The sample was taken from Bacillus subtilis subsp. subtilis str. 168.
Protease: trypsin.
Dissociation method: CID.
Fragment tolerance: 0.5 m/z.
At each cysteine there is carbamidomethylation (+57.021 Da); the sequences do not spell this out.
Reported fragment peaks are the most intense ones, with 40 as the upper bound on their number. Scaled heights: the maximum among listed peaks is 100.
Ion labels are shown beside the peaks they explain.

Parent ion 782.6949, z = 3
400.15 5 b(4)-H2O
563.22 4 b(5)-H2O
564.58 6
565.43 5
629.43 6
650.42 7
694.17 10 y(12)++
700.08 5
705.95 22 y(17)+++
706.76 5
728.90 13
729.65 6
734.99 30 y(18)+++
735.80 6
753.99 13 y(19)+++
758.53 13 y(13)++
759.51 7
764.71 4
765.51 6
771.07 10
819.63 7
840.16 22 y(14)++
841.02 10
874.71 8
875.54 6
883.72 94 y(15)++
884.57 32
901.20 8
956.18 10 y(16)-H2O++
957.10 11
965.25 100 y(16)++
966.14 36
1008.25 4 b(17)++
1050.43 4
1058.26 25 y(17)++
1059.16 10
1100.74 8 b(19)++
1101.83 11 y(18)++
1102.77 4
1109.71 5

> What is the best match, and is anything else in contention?
SGSWYSYEEERLGQGRENAK (confident, 99%)

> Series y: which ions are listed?
y12, y13, y14, y15, y16, y17, y18 and y19.